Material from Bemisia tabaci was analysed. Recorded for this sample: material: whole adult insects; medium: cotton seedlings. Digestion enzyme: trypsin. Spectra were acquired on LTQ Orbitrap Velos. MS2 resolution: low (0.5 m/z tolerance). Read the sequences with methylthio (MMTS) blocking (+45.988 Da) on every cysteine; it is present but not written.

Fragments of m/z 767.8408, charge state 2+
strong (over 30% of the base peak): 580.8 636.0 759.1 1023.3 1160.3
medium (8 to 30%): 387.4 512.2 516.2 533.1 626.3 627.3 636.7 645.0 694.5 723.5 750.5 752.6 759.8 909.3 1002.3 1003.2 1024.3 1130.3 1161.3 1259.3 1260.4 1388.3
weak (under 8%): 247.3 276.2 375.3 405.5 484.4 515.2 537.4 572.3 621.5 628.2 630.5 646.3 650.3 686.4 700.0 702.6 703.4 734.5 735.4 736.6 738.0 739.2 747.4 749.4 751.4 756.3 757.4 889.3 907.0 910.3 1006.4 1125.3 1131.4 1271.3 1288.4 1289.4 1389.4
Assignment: FVQHNCNIQEEK, 99%
Formula: C64H99N19O21S2; Bonds covered: 9 of 11; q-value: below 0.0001; From protein: Uncharacterized protein (BEMITA_LOCUS6289, A0A9P0ABS0); Protein positions: 279-290; Species: Bemisia tabaci; Order not shown by the fragments: F1-V2, C6-N7
Peak identities: 533.1 (y4), 646.3 (y5 +I), 909.3 (y7 +CN), 1023.3 (y8 +N), 1160.3 (y9 +H), 580.8 (y9^2), 1288.4 (y10 +Q), 645.0 (y10^2), 512.2 (b4), 626.3 (b5 +N), 889.3 (b7 +CN), 1002.3 (b8 +I), 1130.3 (b9 +Q), 1259.3 (b10 +E), 1388.3 (b11 +E), 515.2 (y4-H2O), 1271.3 (y10-NH3), 694.5 (b11^2 or y11^2), 759.1 (precursor-H2O^2), 910.3 (y7 isotope), 1003.2 (b8 isotope), 1024.3 (y8 isotope), 1131.4 (b9 isotope), 1161.3 (y9 isotope), 1260.4 (b10 isotope), 1289.4 (y10 isotope), 1389.4 (b11 isotope)